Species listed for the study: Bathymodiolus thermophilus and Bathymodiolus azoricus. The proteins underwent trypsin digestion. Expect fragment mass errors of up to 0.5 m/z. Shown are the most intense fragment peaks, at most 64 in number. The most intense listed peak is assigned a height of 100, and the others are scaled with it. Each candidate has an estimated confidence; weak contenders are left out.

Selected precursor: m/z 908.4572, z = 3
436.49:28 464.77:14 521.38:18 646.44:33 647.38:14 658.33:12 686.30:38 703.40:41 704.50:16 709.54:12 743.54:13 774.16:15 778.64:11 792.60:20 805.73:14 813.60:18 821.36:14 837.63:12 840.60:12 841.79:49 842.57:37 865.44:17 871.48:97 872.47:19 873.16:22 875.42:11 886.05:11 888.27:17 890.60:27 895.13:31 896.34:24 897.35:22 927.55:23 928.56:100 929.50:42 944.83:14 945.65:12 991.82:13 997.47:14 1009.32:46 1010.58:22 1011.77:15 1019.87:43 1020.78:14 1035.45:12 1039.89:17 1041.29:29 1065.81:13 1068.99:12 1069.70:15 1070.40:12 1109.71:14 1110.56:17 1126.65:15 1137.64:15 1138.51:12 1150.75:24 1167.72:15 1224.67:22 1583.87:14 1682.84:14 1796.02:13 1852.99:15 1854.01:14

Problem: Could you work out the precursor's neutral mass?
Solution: Neutral mass = 3 × (m/z − 1.00728) = 2722.350 Da.

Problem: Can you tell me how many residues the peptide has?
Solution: Residues: 26.

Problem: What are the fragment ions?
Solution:
646.44: y6
703.40: y7 +G
871.48: y9 +PA
436.49: y9++
928.56: y10 +G
464.77: y10++
521.38: y11++ +I
1019.87: y21++
1068.99: y22++ +V
1150.75: y23++ +Y
686.30: b5
743.54: b6 +G
840.60: b7 +P
1224.67: b11
1583.87: b14 +DDE
792.60: b14++
1682.84: b15 +V
841.79: b15++
1796.02: b16 +I
1852.99: b17 +G
658.33: a5
647.38: y6 M+1
704.50: y7 M+1
872.47: y9 M+1
929.50: y10 M+1
1854.01: b17 M+1

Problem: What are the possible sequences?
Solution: FIYYVGPVDAVDDEVIGPAGPTTATR (prob. 0.99)

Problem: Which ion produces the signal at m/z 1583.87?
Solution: Identity of m/z 1583.87: b14 - the first 14 residues (FIYYVGPVDAVDDE), charge 1+.

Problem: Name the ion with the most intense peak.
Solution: m/z 928.56 corresponds to y10, i.e. the last 10 residues (GPAGPTTATR), charge 1+.

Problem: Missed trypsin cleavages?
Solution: Count: 0.

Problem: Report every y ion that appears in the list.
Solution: y6, y7, y9, y10, y11, y21, y22 and y23.